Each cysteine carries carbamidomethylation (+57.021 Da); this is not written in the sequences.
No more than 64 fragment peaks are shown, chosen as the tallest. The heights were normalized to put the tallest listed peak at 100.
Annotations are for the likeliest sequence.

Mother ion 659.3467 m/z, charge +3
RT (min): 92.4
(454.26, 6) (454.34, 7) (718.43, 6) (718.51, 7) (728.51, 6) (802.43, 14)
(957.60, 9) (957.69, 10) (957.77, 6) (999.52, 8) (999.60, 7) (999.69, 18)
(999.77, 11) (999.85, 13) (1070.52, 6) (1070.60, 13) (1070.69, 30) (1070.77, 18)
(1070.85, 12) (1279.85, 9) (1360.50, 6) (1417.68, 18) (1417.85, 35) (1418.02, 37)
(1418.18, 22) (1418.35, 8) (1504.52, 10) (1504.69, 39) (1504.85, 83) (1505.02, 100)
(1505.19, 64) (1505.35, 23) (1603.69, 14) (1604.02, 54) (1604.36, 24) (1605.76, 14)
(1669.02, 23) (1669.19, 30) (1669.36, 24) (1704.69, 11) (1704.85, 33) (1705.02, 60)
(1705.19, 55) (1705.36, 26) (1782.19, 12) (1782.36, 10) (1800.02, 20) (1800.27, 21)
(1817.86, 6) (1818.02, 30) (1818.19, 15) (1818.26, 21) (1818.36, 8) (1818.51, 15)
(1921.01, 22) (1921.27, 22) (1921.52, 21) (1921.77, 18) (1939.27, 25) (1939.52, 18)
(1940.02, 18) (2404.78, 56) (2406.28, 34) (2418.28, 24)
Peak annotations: y13 = 1418.02 | y14 = 1505.02 | y15 = 1604.02 | y15 2+ = 802.43 | y16 = 1705.02 | y17 = 1818.02
Potential peptides: {"ASLTVSGQLHAEAFAQAFK": 0.90}
Modified residues: none; Elemental formula: C89H138N24O27; Monoisotopic mass: 1975.0163 Da; Mass error: +1.0 ppm; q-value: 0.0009; From protein: Asparagine--tRNA ligase (asnS, Q6MUF2); Protein positions: 188-206; Measured neutral mass: 1975.018 Da

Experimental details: Species in the dataset: Mycoplasmoides genitalium G37 and Mycoplasma mycoides subsp. capri str. GM12. The peptides result from digestion with trypsin. The mass spectrometer was LTQ Orbitrap Velos Pro. The fragment scans are low resolution (about ±0.5 m/z).